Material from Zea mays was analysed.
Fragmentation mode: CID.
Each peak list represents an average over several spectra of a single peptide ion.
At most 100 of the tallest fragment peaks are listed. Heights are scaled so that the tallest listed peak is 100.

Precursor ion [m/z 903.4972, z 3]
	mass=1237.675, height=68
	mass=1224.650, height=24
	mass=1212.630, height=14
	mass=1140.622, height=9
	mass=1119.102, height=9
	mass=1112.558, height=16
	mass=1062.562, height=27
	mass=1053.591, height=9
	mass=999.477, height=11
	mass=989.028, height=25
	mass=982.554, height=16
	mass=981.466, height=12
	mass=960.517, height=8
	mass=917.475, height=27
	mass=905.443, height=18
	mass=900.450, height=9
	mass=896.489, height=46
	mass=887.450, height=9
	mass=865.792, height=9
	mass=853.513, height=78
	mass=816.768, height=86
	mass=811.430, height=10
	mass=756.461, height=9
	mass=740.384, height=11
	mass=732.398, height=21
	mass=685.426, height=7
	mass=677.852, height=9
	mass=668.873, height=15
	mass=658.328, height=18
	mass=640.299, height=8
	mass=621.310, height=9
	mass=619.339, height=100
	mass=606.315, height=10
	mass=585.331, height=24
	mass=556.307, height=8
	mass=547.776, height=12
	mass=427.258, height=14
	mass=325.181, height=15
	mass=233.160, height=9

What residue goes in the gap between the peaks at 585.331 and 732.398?
The peaks are 147.067 apart, matching phenylalanine (F) with residue mass 147.068.

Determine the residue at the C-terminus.
Lysine, written K.

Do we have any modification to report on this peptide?
Modifications to report: none.

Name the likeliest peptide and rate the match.
LFPNLFGQPSASLVPSAEPAATRPLK (prob. 99%)

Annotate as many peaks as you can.
685.426 = y6, 756.461 = y7, 853.513 = y8, 427.258 = y8++, 982.554 = y9, 1053.591 = y10, 1140.622 = y11, 1237.675 = y12, 619.339 = y12++, 668.873 = y13++, 896.489 = y18++, 960.517 = y19++, 989.028 = y20++, 1062.562 = y21++, 1119.102 = y22++, 1224.650 = y24++, 816.768 = y24+++, 865.792 = y25+++, 585.331 = b5, 732.398 = b6, 917.475 = b8, 900.450 = b8-NH3, 233.160 = a2, 325.181 = int. PNL